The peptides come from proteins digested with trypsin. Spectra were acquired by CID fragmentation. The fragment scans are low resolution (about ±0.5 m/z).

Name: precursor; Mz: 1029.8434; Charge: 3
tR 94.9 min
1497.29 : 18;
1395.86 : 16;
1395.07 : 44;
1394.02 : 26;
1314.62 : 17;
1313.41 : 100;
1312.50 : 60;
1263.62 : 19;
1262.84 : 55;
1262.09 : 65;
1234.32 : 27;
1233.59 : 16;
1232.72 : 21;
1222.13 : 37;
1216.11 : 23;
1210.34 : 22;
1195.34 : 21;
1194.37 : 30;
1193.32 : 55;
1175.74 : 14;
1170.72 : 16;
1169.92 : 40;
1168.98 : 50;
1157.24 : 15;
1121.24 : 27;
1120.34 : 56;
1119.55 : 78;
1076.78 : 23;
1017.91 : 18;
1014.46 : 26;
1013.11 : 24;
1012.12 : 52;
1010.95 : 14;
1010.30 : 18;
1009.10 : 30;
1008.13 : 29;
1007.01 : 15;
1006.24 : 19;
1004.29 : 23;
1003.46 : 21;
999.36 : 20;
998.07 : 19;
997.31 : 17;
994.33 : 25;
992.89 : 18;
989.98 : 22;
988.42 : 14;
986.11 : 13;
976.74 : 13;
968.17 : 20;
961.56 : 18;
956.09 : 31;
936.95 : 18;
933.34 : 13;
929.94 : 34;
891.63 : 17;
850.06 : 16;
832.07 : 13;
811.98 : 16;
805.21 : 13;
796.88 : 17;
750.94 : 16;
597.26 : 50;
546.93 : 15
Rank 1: N(+0.98)GGAYTGEVSAEM(+15.99)LVDLGIPWVIIGHSER, favoured, 80%
Assignments: y20^2 (1119.55), y23^2 (1262.09), y24^2 (1312.50), y10^2 (597.26), y21^2 (1168.98), y25^3 (929.94), b18^2 (891.63), y14^2 (796.88)